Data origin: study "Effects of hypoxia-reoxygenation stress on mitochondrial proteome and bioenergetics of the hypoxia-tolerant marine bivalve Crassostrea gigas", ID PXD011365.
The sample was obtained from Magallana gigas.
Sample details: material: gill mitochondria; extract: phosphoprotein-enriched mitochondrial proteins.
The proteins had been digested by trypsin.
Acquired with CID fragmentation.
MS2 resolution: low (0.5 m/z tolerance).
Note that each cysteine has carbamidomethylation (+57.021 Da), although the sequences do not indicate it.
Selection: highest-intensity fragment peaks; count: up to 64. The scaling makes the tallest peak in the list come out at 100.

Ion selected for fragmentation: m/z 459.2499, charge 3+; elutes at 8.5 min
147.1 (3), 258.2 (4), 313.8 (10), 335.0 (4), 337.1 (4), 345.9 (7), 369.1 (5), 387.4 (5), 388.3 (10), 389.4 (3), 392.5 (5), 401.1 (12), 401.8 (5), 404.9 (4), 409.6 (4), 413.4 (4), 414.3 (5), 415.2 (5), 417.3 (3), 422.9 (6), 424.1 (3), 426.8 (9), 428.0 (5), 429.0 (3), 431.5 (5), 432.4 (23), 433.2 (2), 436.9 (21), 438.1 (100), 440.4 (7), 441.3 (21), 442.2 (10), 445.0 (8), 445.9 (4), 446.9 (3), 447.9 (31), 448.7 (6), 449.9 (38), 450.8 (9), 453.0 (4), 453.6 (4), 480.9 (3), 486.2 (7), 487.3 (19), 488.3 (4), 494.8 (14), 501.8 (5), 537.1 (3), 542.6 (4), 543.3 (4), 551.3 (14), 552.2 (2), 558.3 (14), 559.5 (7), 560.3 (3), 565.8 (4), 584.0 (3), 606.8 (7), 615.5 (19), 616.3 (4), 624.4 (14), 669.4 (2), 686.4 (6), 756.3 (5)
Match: KREEM[+15.9949]QAVLQK
Probability correct: 0.99
Lower-ranked matches: none close
Molecular formula: C57H102N18O19S
Mass error: -0.8 ppm
Intensity explained: 24%
Bond coverage: 9 of 10
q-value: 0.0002
Fragment ions: 147.1 = y1+; 388.3 = y3+; 487.3 = y4+; 558.3 = y5+; 686.4 = y6+; 624.4 = y10++; 414.3 = b3+; 543.3 = b4+; 494.8 = b8++; 551.3 = b9++; 401.1 = b6-H2O++ or b6-NH3++; 615.5 = b10++ or y10-H2O++; 389.4 = y3+ isotope; 488.3 = y4+ isotope